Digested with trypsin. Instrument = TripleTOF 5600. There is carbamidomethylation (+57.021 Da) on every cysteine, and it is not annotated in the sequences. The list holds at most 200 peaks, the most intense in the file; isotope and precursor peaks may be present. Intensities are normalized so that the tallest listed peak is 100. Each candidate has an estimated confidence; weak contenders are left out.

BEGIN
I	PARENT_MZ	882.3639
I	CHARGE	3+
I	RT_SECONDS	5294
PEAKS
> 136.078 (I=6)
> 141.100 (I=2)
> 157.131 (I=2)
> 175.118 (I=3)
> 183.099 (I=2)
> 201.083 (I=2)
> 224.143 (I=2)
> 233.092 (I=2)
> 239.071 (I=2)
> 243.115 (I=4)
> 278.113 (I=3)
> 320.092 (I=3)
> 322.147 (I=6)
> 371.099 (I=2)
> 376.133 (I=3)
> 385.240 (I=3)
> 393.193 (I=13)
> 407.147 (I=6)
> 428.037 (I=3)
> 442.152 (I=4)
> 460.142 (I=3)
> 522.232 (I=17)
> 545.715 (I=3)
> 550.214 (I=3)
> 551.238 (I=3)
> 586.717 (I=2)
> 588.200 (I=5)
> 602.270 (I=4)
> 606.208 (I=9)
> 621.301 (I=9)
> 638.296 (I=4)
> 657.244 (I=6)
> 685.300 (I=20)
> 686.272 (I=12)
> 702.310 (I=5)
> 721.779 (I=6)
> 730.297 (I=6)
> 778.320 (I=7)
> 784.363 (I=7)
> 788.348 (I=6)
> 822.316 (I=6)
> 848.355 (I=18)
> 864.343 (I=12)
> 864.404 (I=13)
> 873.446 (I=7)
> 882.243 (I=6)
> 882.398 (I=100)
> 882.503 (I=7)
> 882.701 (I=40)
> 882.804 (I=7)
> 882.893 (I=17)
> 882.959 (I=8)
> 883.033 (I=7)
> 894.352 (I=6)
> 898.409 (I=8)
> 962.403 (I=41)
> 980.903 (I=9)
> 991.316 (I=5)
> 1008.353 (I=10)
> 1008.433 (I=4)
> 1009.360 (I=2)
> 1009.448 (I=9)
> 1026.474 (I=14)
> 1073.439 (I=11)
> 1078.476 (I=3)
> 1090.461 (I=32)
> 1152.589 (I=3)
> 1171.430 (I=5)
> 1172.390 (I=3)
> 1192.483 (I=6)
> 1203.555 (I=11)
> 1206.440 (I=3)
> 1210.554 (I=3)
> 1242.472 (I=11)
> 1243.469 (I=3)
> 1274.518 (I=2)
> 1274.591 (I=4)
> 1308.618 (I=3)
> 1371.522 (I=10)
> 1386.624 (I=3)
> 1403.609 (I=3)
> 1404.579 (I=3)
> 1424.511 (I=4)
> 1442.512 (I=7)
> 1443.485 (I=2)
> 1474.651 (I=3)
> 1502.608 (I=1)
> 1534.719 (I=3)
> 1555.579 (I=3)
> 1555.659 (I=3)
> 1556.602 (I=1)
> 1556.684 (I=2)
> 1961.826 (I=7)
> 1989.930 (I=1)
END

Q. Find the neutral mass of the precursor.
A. Applying (m/z − 1.00728) × 3 yields 2644.070 Da.

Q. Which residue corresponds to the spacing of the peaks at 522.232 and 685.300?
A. Gap of 163.068 observed, consistent with residue mass 163.063 for tyrosine (Y).

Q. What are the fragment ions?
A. [(175.118, "y1 +R"), (393.193, "y3 +AM(ox)"), (522.232, "y4 +E"), (685.300, "y5 +Y"), (848.355, "y6 +Y"), (962.403, "y7 +N"), (1090.461, "y8 +Q"), (1203.555, "y9 +L"), (602.270, "y9²⁺"), (1274.591, "y10 +A"), (1403.609, "y11 +E"), (702.310, "y11²⁺"), (1474.651, "y12 +A"), (320.092, "b3 +DGM(ox)"), (606.208, "b6 +SAQ"), (1008.353, "b10"), (1171.430, "b11 +Y"), (1242.472, "b12 +A"), (1371.522, "b13 +E"), (1442.512, "b14 +A"), (621.301, "y5-CH4SO"), (784.363, "y6-CH4SO"), (898.409, "y7-CH4SO"), (1073.439, "y8-NH3"), (1386.624, "y11-NH3"), (460.142, "b5-H2O"), (588.200, "b6-H2O"), (991.316, "b10-NH3"), (1424.511, "b14-H2O"), (278.113, "int. NY"), (136.078, "immonium Y"), (1009.360, "b10 isotope"), (1243.469, "b12 isotope")]

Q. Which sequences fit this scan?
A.
#1 DGM(ox)SAQSEGEYAEALQNYYEAM(ox)R (prob. 99%)

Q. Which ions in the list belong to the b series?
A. b3, b6, b10, b11, b12, b13 and b14.

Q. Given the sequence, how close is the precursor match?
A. We calculate m/z 882.3637, so the error is +0.2 ppm.

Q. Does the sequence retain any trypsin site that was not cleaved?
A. Zero missed sites.